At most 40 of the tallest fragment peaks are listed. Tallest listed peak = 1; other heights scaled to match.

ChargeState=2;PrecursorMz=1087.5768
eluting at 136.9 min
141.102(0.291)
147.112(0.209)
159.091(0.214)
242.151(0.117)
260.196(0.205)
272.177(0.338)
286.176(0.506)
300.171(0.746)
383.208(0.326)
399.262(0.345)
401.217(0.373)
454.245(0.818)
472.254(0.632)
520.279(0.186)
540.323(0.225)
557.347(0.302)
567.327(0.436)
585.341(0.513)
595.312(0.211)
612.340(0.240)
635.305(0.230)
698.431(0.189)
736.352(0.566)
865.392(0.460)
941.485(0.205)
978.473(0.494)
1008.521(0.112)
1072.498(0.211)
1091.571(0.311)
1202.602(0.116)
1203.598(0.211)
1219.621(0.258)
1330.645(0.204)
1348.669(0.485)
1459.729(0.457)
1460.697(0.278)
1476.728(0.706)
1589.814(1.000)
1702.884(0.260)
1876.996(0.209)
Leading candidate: LWTAIIQEQLLETDMEIK
Probability correct: 99%
Also possible: none found
Modifications: none | Molecular formula: C98H160N22O31S | Matched intensity: 81% | From protein: Flagellar motor switch protein FliM (B9G79_02805, A0A1Z3N518) | Protein positions: 253-270 | Taxon: Bdellovibrio bacteriovorus
Annotated peaks:
- 147.112: y1
- 260.196: y2
- 520.279: y4
- 635.305: y5
- 736.352: y6
- 865.392: y7
- 978.473: y8
- 1091.571: y9
- 1219.621: y10
- 1348.669: y11
- 1476.728: y12
- 1589.814: y13
- 1702.884: y14
- 300.171: b2
- 401.217: b3
- 472.254: b4
- 585.341: b5
- 698.431: b6
- 1202.602: y10-NH3
- 1330.645: y11-H2O
- 383.208: b3-H2O
- 454.245: b4-H2O
- 567.327: b5-H2O
- 272.177: a2
- 557.347: a5
- 242.151: int. IQ
- 286.176: int. TAI
- 399.262: int. TAII
- 159.091: imm. W

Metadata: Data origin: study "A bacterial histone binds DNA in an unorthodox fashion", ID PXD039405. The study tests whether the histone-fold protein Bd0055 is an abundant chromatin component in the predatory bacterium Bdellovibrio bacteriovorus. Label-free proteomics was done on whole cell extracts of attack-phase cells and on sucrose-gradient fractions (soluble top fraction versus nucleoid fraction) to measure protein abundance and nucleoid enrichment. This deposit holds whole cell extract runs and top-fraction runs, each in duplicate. Conditions of this sample: organism: Bdellovibrio bacteriovorus; material: cells; extract: whole cell extract; method: Q Exactive, HCD, 120 min gradient. Peptides were produced with trypsin as the protease. Fragmentation was done with HCD.